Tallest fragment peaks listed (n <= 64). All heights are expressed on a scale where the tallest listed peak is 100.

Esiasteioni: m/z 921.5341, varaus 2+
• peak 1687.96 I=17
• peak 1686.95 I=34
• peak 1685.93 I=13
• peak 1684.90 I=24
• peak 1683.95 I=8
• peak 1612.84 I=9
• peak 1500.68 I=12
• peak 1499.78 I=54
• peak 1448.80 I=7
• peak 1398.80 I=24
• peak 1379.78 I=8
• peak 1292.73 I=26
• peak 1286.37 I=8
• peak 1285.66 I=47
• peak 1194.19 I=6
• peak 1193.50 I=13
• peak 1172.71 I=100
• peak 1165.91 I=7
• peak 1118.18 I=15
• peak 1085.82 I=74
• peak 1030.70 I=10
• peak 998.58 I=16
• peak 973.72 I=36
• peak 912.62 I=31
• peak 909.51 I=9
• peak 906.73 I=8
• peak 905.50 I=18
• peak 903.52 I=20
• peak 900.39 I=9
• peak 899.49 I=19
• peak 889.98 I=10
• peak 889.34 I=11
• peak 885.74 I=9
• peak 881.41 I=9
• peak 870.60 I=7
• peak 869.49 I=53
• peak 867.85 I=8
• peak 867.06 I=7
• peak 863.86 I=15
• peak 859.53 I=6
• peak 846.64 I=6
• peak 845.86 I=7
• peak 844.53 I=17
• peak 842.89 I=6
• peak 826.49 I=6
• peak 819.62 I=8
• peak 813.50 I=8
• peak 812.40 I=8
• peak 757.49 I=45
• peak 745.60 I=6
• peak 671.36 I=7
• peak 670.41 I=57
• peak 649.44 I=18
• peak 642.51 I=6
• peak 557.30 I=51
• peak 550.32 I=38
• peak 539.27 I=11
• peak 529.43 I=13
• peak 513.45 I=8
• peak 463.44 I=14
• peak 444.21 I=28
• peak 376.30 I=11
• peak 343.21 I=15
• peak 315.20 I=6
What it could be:
#1 (tmt)-ITLISSEGYVSSK(tmt) (prob. 99%)
Modifications: a TMT 6/10/11-plex tag on the N-terminus and a TMT 6/10/11-plex tag on K13
Formula: C77[13C]8H142N16[15N]2O26
Calculated mass: 1841.0552 Da
Precursor mass error: -0.8 ppm
Bond coverage: 12 of 12
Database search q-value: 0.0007
Protein: Polymeric immunoglobulin receptor (PIGR, P01833)
Position in protein: 65-77
Organism: Homo sapiens
Stretches of unproven order: none
Peaks accounted for: a1 at 315.20, b1 at 343.21, y1 at 376.30, b2 at 444.21, y2 at 463.44, a3 at 529.43, b3-H2O at 539.27, y3 at 550.32, b3 at 557.30, a4 at 642.51, y4 at 649.44, b4 at 670.41, b4 isotope at 671.36, b5 at 757.49, y5 at 812.40, b6-H2O at 826.49, b6 at 844.53, y6 at 869.49, y6 isotope at 870.60, parent-H2O++ at 912.62, b7 at 973.72, y7 at 998.58, b8 at 1030.70, y9 at 1172.71, y10 at 1285.66, b10 at 1292.73, b11 at 1379.78, y11 at 1398.80, b12-H2O at 1448.80, y12 at 1499.78, y12 isotope at 1500.68

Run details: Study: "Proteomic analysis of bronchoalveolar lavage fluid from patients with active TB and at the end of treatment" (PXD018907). Species sampled: Homo sapiens. Exploratory study of the host proteome in bronchoalveolar lavage fluid supernatant from tuberculosis patients, comparing active pretreatment TB cases with clinically cured patients at the end of standard 6-month therapy (one of whom later relapsed). All ten patient samples were multiplexed in a single TMT 10-plex set and fractionated into 10 fractions before LC-MS. Sample details: material: bronchoalveolar lavage fluid supernatant; mixed groups: active TB pretreatment and end of treatment in one TMT set; extract: albumin and IgG depleted, C18 StageTip fractionated peptides; fraction: fraction 7. Enzyme: trypsin. Note that the data were acquired on Orbitrap Fusion Lumos with CID fragmentation. Fragment tolerance: 0.5 m/z.